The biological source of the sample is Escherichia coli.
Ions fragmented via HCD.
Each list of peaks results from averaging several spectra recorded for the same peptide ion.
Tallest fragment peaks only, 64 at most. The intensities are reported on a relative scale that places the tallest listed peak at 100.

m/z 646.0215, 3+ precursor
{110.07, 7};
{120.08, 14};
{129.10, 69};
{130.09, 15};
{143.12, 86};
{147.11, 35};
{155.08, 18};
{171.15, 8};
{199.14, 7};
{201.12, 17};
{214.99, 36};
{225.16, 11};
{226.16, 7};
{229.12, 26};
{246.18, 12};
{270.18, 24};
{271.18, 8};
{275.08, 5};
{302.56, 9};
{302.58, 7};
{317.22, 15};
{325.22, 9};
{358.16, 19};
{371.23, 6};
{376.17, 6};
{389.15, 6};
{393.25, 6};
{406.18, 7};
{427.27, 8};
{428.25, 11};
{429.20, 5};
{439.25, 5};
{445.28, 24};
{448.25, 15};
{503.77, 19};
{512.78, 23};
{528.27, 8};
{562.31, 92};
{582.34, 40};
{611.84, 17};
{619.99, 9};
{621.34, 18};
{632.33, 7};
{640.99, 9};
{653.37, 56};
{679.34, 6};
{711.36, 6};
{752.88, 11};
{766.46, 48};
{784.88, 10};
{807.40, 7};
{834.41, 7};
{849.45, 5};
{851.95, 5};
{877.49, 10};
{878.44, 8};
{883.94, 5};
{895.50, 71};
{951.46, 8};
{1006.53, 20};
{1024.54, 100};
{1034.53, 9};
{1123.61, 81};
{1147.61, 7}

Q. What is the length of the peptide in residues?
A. 18 residues long.

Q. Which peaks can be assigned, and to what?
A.
147.11	y1 +K
317.22	y3 +GL
445.28	y4 +Q
582.34	y5 +H
653.37	y6 +A
766.46	y7 +L
895.50	y8 +E
448.25	y8^2
1024.54	y9 +E
512.78	y9^2
1123.61	y10 +V
562.31	y10^2
611.84	y11^2 +V
201.12	b2 +TV
129.10	y1-18
130.09	y1-17
427.27	y4-18
428.25	y4-17
877.49	y8-18
439.25	y8-18^2
1006.53	y9-18
503.77	y9-18^2
171.15	internal-VV-28
199.14	internal-VV
229.12	internal-VE
270.18	internal-AVV
271.18	internal-AKA
358.16	internal-VEE
110.07	imm. H

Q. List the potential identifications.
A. TVDQAKAVVEELAHQGLK, probability 99%

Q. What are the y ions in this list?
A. y1, y3, y4, y5, y6, y7, y8, y9, y10 and y11.